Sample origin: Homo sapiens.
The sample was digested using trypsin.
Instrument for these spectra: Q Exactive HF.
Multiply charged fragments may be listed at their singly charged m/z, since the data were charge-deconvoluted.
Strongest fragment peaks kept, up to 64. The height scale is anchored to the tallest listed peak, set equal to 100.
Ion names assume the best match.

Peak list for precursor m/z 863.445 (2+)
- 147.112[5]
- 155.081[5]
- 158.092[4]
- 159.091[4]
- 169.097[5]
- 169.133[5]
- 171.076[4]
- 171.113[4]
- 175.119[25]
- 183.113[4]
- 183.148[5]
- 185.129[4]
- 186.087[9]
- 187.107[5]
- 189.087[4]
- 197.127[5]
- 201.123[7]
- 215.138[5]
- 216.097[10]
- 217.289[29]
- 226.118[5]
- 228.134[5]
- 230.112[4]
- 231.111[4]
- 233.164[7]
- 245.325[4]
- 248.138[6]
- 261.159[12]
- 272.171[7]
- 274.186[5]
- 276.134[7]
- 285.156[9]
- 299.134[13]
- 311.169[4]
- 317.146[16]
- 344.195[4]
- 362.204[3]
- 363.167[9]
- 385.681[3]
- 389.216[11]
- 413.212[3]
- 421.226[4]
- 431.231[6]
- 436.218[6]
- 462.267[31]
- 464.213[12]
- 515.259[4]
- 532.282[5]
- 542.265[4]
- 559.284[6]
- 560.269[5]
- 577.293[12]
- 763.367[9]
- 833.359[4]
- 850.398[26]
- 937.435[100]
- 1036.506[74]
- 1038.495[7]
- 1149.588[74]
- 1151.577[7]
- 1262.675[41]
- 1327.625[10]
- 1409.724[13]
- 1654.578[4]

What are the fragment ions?
* 175.119 = y1
* 274.186 = y2
* 462.267 = y4
* 763.367 = y6
* 850.398 = y7
* 937.435 = y8
* 1036.506 = y9
* 1262.675 = y11
* 1409.724 = y12
* 189.087 = b2
* 317.146 = b3
* 464.213 = b4
* 577.293 = b5
* 1149.588 = b10
* 158.092 = y1-NH3
* 344.195 = y3-NH3
* 171.076 = b2-H2O
* 299.134 = b3-H2O
* 559.284 = b5-H2O
* 560.269 = b5-NH3
* 436.218 = a4
* 169.097 = VS-H2O internal
* 187.107 = VS internal
* 216.097 = SQ internal
* 233.164 = FL-CO internal
* 248.138 = QF-CO internal
* 261.159 = FL internal
* 276.134 = QF internal
* 363.167 = SQF internal
* 389.216 = QFL internal
* 159.091 = Imm-W

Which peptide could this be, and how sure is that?
TSQFLLVSSWDTSVR - 0.99

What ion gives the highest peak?
m/z 937.435 is assigned as y8, that is, the last 8 residues (SSWDTSVR), charge 1+.

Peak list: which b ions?
b2, b3, b4, b5 and b10.